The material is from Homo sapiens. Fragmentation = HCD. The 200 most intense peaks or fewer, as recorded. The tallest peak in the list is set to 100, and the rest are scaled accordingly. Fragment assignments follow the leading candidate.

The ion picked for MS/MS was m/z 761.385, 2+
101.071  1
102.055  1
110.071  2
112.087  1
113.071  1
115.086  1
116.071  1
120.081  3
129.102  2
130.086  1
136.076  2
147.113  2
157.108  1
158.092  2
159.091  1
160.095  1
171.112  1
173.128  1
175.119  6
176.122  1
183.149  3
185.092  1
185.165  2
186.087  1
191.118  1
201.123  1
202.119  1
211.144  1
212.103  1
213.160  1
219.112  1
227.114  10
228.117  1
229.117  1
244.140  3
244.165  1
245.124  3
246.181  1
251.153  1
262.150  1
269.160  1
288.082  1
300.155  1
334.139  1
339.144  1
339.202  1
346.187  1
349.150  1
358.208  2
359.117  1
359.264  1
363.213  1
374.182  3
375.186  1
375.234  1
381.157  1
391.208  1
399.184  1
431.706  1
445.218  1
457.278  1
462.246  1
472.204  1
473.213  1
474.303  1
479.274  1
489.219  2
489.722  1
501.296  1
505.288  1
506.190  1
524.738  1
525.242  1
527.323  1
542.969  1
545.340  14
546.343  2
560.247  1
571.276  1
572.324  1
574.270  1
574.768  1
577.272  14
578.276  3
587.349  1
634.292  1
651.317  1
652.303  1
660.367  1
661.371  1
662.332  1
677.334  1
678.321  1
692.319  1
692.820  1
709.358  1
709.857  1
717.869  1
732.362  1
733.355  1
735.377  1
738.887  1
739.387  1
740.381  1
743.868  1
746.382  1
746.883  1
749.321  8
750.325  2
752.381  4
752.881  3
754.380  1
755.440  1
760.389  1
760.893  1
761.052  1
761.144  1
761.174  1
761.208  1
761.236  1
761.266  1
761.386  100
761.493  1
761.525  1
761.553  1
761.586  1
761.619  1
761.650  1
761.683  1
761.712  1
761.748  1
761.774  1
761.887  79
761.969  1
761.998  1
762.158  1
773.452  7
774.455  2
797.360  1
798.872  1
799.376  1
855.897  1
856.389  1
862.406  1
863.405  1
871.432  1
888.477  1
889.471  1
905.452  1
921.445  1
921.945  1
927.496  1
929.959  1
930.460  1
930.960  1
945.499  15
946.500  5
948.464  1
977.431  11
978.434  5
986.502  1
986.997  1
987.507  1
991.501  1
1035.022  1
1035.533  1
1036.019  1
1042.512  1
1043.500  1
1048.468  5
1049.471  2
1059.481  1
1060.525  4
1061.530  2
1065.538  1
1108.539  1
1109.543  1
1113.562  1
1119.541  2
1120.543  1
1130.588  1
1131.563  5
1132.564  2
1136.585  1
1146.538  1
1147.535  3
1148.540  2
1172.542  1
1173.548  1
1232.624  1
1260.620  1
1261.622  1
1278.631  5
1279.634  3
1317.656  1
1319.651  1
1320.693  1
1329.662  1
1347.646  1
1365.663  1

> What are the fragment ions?
| m/z | ion |
|---|---|
| 175.119 | y1+ |
| 262.150 | y2+ |
| 375.234 | y3+ |
| 474.303 | y4+ |
| 545.340 | y5+ |
| 660.367 | y6+ |
| 773.452 | y7+ |
| 888.477 | y8+ |
| 945.499 | y9+ |
| 1060.525 | y10+ |
| 1131.563 | y11+ |
| 1278.631 | y12+ |
| 717.869 | y13++ |
| 244.140 | b2+ |
| 391.208 | b3+ |
| 462.246 | b4+ |
| 577.272 | b5+ |
| 634.292 | b6+ |
| 749.321 | b7+ |
| 862.406 | b8+ |
| 431.706 | b8++ |
| 977.431 | b9+ |
| 489.219 | b9++ |
| 1048.468 | b10+ |
| 524.738 | b10++ |
| 1147.535 | b11+ |
| 574.270 | b11++ |
| 1260.620 | b12+ |
| 1347.646 | b13+ |
| 157.108 | y1-H2O+ |
| 158.092 | y1-NH3+ |
| 245.124 | y2-NH3+ |
| 358.208 | y3-NH3+ |
| 457.278 | y4-NH3+ |
| 755.440 | y7-H2O+ |
| 927.496 | y9-H2O+ |
| 1042.512 | y10-H2O+ |
| 1043.500 | y10-NH3+ |
| 1113.562 | y11-H2O+ |
| 709.358 | y13-NH3++ |
| 227.114 | b2-NH3+ |
| 374.182 | b3-NH3+ |
| 445.218 | b4-NH3+ |
| 560.247 | b5-NH3+ |
| 363.213 | a3+ |
| 1119.541 | a11+ |
| 1232.624 | a12+ |
| 1319.651 | a13+ |
| 752.381 | prec-H2O++ |
| 761.386 | prec++ |
| 171.112 | AV internal |
| 173.128 | LS-CO internal |
| 185.165 | VL-CO internal |
| 191.118 | FA-CO internal |
| 201.123 | LS internal |
| 213.160 | VL internal |
| 219.112 | FA internal |
| 229.117 | DL internal |
| 288.082 | DGD internal |
| 300.155 | LDA internal |
| 334.139 | FAD internal |
| 359.117 | ADGD internal |
| 112.087 | R-NH3 immonium |
| 120.081 | F immonium |
| 176.122 | y1+ isotope |
| 228.117 | b2-NH3+ isotope |
| 375.186 | b3-NH3+ isotope |
| 489.722 | b9++ isotope |
| 525.242 | b10++ isotope |
| 546.343 | y5+ isotope |
| 574.768 | b11++ isotope |
| 578.276 | b5+ isotope |
| 661.371 | y6+ isotope |
| 709.857 | y13-NH3++ isotope |
| 750.325 | b7+ isotope |
| 752.881 | prec-H2O++ isotope |
| 774.455 | y7+ isotope |
| 863.405 | b8+ isotope |
| 946.500 | y9+ isotope |
| 978.434 | b9+ isotope |
| 1049.471 | b10+ isotope |
| 1061.530 | y10+ isotope |
| 1120.543 | a11+ isotope |
| 1132.564 | y11+ isotope |
| 1148.540 | b11+ isotope |
| 1261.622 | b12+ isotope |
| 1279.634 | y12+ isotope |

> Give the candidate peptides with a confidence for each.
SRFADGDLDAVLSR
Probability correct: 99%
Lower-ranked matches: -

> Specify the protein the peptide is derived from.
Cytosolic 10-formyltetrahydrofolate dehydrogenase (ALDH1L1, O75891), residues 813 to 826.